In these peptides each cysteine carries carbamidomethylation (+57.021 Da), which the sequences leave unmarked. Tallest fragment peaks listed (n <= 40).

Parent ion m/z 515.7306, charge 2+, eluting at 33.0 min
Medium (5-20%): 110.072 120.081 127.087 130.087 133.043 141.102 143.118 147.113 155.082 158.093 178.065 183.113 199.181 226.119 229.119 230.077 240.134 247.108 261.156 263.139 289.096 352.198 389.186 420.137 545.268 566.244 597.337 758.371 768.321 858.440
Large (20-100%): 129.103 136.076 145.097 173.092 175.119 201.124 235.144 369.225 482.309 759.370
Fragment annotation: 147.113 y1 +K, 566.244 y4 +CQM, 768.321 y6 +AM, 263.139 b2 +VY, 129.103 y1-H2O, 130.087 y1-NH3, 389.186 y3-NH3, 235.144 a2, 420.137 internal-MCQ, 133.043 imm(C(cam)), 136.076 imm(Y)
Suggested sequence: VYAMCQMK (fairly high)
Intensity explained: 40%
Bonds covered: 3 of 7
Protein: SEC24 homolog B, COPII coat complex component (Sec24b, Q80ZX0)
Taxon: Mus musculus

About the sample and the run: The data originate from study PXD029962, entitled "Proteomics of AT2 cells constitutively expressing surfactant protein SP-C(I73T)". Sample source (organism): Mus musculus. The sample: strain: C57BL/6J; material: isolated lung alveolar type 2 cells; genotype: wild type (WT/CreERT). For digestion, trypsin was used. Peptides were fragmented with HCD and the spectra were recorded on Q Exactive HF.